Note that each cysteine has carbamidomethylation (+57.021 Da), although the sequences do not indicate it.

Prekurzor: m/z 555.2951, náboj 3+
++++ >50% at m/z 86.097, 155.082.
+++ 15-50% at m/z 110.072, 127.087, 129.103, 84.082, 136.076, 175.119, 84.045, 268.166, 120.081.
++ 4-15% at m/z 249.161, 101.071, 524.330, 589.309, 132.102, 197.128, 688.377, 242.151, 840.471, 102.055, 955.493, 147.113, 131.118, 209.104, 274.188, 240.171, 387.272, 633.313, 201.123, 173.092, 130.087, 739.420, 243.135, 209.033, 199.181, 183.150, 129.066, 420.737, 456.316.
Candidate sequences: {"GPLIQAEDTSQHLVR": "99%"}
Calculated monoisotopic mass: 1662.8689 Da
Error: -3.3 ppm
Matched intensity: 63%
From protein: Microtubule associated protein 1A (MAP1A, A0ABI7Z5R3)
Species: Felis catus
Measured neutral mass: 1662.863 Da
Stretches of unproven order: G1-P2, I4-E7, S10-Q11
Annotation: {"84.045": "imm(E-18)", "86.097": "imm(L/I)", "101.071": "imm(Q)", "102.055": "imm(E)", "110.072": "imm(H)", "127.087": "a2", "155.082": "b2", "175.119": "y1", "240.171": "a3", "242.151": "int IQ", "268.166": "b3", "274.188": "y2", "387.272": "y3", "420.737": "y7^2+", "524.330": "y4", "633.313": "y11-18^2+", "739.420": "y6", "840.471": "y7", "955.493": "y8"}

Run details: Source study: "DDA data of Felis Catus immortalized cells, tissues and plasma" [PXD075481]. This one is from Felis catus. Sample details: material: brain tissue; health: healthy. Proteins were digested with trypsin. Which instrument and fragmentation? Q Exactive HF and HCD.